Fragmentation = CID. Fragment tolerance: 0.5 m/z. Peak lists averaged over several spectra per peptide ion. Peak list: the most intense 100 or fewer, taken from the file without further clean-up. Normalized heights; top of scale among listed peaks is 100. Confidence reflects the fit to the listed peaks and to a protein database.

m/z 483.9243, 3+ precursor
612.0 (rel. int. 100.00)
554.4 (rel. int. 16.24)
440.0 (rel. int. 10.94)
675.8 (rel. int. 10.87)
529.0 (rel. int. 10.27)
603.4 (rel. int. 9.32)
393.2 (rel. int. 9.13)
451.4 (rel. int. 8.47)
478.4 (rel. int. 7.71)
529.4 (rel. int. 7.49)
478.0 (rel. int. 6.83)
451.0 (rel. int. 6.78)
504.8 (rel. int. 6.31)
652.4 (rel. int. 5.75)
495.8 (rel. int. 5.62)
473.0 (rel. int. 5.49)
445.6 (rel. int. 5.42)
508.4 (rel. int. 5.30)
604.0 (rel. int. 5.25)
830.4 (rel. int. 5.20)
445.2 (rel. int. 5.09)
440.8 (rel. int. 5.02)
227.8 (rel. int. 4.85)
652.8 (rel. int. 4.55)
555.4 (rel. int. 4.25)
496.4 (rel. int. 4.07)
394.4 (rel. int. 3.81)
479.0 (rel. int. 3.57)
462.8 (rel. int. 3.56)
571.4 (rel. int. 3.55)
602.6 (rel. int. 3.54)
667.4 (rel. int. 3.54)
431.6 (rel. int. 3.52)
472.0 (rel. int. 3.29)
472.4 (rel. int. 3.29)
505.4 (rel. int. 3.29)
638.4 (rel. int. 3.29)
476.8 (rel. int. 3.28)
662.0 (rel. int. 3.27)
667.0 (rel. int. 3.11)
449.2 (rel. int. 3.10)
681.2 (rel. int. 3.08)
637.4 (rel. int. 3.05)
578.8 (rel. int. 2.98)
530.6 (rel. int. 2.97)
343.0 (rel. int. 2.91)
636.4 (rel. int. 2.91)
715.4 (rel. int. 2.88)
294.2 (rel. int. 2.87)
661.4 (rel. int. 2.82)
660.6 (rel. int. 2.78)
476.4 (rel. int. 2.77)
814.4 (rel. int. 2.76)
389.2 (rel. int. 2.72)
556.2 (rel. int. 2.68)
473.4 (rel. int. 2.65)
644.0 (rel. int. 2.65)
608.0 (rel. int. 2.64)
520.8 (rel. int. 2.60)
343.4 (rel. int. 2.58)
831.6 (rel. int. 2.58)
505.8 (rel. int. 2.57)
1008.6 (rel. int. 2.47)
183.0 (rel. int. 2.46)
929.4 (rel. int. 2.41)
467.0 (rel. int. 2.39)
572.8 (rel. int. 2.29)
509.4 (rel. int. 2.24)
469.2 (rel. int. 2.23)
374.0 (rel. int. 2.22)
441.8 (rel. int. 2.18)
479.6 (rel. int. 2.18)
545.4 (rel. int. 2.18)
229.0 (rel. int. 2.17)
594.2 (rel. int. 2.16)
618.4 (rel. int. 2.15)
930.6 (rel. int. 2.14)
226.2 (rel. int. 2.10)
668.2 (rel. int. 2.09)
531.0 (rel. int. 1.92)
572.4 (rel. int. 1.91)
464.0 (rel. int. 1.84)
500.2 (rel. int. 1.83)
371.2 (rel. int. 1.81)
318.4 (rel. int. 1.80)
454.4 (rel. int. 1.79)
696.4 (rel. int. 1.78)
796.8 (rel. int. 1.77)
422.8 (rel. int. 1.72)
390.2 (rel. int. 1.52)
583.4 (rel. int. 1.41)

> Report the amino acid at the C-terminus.
Lysine, i.e. K.

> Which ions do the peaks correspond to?
294.2 [y2 +FK]; 393.2 [y3 +V]; 636.4 [y5 +KD]; 440.0 [y7^2 +NE]; 1008.6 [y8 +E]; 554.4 [y9^2 +V]; 612.0 [y10^2 +D]; 675.8 [y11^2 +K]; 451.4 [y11^3]; 571.4 [b5]; 814.4 [b7 +NE]; 529.0 [b9^2 +KD]

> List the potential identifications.
VKDVENEKDVFK
Confidence: firm, 99%

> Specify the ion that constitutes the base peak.
What appears at m/z 612.0 is y10^2, namely the last 10 residues (DVENEKDVFK), charge 2+.

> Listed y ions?
y2, y3, y5, y7, y8, y9, y10 and y11.

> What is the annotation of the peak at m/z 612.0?
At m/z 612.0: y10^2, corresponding to the last 10 residues (DVENEKDVFK), charge 2+.